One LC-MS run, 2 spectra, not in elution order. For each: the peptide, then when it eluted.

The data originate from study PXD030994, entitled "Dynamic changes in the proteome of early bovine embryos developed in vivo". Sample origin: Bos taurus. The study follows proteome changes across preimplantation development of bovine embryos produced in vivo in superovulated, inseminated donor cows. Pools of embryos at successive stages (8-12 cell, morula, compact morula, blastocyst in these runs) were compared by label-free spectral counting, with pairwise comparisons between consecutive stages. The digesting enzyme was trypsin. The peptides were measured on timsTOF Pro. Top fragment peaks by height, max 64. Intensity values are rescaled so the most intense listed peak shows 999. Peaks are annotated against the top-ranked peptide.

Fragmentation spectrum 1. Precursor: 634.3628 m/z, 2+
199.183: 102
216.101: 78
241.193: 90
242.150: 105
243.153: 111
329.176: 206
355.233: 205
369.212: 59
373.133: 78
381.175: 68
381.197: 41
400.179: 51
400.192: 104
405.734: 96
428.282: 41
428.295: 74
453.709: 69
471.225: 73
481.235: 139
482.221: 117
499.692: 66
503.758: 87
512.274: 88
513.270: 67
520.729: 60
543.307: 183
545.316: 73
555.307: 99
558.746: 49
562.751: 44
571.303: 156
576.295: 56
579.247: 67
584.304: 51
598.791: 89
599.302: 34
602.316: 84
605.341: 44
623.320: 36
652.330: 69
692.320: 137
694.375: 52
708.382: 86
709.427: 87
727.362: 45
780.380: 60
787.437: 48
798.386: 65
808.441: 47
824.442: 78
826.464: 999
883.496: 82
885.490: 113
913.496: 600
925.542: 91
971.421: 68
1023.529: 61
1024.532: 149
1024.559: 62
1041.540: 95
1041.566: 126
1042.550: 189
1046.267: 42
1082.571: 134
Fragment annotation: {"199.183": "a2+", "355.233": "b3+", "400.179": "internal QSPS", "428.282": "y4+", "512.274": "y10-H2O++", "543.307": "y5+", "708.382": "b7-NH3+", "808.441": "y8-H2O+", "826.464": "y8+", "913.496": "y9+", "1023.529": "y10-H2O+", "1024.532": "y10-NH3+", "1024.559": "b10+", "1041.566": "y10+"}
Candidate: LLQSPSVDIAPK
Posterior probability: 99%
Retention time: 49.0 min

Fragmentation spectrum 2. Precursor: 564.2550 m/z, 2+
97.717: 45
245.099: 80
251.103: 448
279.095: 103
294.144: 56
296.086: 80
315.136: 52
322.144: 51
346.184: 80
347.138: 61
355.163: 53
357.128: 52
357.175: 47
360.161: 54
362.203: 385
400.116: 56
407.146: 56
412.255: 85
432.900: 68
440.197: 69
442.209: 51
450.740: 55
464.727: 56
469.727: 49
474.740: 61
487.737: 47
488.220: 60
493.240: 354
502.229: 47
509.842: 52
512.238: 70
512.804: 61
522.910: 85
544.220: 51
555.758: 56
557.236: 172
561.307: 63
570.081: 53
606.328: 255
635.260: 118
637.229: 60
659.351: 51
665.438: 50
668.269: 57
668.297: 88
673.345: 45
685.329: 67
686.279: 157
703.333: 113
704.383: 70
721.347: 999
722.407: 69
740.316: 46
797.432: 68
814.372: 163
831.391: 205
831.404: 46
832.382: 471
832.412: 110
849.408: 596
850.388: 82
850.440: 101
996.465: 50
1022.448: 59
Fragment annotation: {"251.103": "a2+", "279.095": "b2+", "347.138": "internal MNT", "357.175": "internal QDL", "362.203": "y3+", "493.240": "y4+", "606.328": "y5+", "635.260": "b5+", "703.333": "y6-H2O+", "721.347": "y6+", "831.404": "y7-H2O+", "832.382": "y7-NH3+", "849.408": "y7+"}
Candidate: DYQDLMNTK
Posterior probability: 99%
Retention time: 36.8 min